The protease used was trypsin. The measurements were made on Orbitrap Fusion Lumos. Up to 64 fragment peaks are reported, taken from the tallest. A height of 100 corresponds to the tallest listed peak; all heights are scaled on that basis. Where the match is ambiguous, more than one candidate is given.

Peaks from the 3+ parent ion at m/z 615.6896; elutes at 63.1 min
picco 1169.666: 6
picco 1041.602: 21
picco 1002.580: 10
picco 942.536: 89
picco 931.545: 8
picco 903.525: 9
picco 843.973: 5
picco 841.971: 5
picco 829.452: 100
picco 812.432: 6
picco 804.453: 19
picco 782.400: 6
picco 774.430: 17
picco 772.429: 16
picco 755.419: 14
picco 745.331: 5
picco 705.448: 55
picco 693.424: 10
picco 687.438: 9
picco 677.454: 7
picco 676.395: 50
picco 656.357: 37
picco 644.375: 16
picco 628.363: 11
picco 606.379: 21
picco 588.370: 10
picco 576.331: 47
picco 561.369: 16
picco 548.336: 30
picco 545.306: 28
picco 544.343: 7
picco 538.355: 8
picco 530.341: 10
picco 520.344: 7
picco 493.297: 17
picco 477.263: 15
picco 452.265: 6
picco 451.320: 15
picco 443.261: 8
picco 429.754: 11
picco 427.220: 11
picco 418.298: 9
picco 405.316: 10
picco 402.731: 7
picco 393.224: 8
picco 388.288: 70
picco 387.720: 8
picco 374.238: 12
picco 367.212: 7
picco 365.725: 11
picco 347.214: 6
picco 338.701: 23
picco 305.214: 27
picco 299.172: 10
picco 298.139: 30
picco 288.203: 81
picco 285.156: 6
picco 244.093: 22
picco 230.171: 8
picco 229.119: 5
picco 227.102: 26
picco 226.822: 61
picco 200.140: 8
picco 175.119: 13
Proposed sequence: GADK(tmtpro)QVIGQVAADLR
How sure: very strong
Mods: a TMTpro tag on K4
Molecular formula: C73[13C]7H138N22[15N]2O25
Cleavages seen: 10 of 14
Order taken from the database: G1-D3, A11-D13
Marked peaks: 175.119 -> y1; 229.119 -> int(DL); 244.093 -> b3; 285.156 -> int(GQV); 288.203 -> y2; 299.172 -> int(IGQ); 305.214 -> intact tag; 338.701 -> b4(2+); 402.731 -> b5(2+); 443.261 -> b6-H2O(2+); 452.265 -> b6(2+); 520.344 -> int(DK(tmtpro)-CO); 545.306 -> y5; 548.336 -> int(DK(tmtpro)); 561.369 -> int(K(tmtpro)Q); 576.331 -> y11-H2O(2+); 644.375 -> y6; 676.395 -> b4; 772.429 -> y7; 804.453 -> b5; 812.432 -> y8-NH3; 829.452 -> y8; 903.525 -> b6; 942.536 -> y9; 1041.602 -> y10; 1169.666 -> y11